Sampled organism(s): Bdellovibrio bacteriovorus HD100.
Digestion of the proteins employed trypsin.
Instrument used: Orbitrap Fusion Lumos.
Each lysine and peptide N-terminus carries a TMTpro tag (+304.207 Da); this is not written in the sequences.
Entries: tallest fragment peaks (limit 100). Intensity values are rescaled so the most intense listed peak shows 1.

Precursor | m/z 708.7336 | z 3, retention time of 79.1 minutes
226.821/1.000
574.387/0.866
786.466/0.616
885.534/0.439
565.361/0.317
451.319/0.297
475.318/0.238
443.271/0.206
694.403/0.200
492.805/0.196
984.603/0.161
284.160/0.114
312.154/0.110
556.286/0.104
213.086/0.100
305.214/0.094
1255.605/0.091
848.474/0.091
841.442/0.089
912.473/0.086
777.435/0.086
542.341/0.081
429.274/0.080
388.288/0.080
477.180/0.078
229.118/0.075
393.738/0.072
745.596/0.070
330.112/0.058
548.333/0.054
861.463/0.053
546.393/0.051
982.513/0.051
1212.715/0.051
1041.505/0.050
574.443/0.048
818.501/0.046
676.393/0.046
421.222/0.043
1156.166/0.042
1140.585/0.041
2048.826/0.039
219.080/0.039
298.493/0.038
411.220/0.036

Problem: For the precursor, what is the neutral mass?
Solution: 2123.179 Da, obtained as 3 × (m/z − 1.00728).

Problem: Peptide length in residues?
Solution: It has 14 residues.

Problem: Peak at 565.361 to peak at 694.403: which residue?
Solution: The residue mass of glutamate (E) is 129.043, which matches the gap of 129.042.

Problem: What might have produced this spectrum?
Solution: GLVPDVVVEAM[Oxidation]ENK (confidence 99%)

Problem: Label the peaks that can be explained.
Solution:
213.086: int PD
219.080: int AM[Oxidation]
229.118: int VE
305.214: whole tag
312.154: int VPD
411.220: int VPDV
421.222: y(4)²⁺
451.319: y(1)
475.318: b(2)
546.393: a(3)
548.333: y(2)-NH3
565.361: y(2)
574.387: b(3)
676.393: y(3)-H2O
694.403: y(3)
777.435: y(4)-CH4SO
786.466: b(5)
841.442: y(4)
848.474: y(5)-CH4SO
885.534: b(6)
912.473: y(5)
984.603: b(7)
1140.585: y(7)
1212.715: b(9)

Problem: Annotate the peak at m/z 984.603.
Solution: m/z 984.603 represents b(7), namely the first 7 residues (GLVPDVV), charge 1+.

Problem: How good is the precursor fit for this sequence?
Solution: Calculated m/z: 708.7337; error: -0.2 ppm.